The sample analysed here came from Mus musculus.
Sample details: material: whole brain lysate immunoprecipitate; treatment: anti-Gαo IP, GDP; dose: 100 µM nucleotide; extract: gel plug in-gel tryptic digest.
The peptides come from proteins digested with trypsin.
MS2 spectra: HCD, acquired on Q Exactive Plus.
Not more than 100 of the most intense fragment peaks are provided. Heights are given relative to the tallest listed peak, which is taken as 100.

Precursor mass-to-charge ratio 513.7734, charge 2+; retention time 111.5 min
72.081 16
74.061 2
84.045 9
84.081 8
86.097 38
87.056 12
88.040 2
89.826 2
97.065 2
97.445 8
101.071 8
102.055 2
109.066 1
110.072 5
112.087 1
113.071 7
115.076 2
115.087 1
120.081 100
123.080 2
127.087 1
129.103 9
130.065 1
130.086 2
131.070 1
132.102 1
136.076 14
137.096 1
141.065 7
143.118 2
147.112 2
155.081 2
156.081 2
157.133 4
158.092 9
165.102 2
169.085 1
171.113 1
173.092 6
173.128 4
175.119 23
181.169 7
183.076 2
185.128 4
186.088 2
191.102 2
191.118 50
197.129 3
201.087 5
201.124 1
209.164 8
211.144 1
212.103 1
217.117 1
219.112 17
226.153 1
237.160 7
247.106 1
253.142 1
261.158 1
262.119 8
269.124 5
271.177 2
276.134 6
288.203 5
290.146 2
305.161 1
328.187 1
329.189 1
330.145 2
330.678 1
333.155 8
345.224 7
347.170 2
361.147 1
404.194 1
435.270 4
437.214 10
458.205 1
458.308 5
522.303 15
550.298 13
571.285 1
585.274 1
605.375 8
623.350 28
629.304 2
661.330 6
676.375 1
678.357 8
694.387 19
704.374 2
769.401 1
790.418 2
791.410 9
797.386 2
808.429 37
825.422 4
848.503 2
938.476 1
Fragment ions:
y1: 175.119
y2: 288.203
y3: 435.270
y4: 522.303
y5: 623.350
y6: 694.387
y7: 808.429
b2: 219.112
b3: 333.155
b4: 404.194
y1-NH3: 158.092
y2-NH3: 271.177
y4-NH3^2: 253.142
y6-H2O: 676.375
y7-H2O: 790.418
y7-NH3: 791.410
y8-NH3: 938.476
a2: 191.118
a3: 305.161
internal AT-H2O: 155.081
internal AT: 173.092
internal NA: 186.088
internal FL: 261.158
internal FN: 262.119
imm. T: 74.061
imm. L/I: 86.097
imm. N: 87.056
imm. R-NH3: 112.087
imm. F: 120.081
Sequences that fit:
1) AFNATSFLR | 0.99
Formula: C47H71N13O13
Calculated mass: 1025.5294 Da
Error: +2.7 ppm
Matched intensity: 60%
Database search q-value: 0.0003
Order not fixed by the main ion series: A1-F2
Further peaks fit a co-eluting peptide: EAFQLFDR (2+, m/z 513.26): b2 201.087, y2 290.146, y3 437.214, y4 550.298, y5 678.357, y6 825.422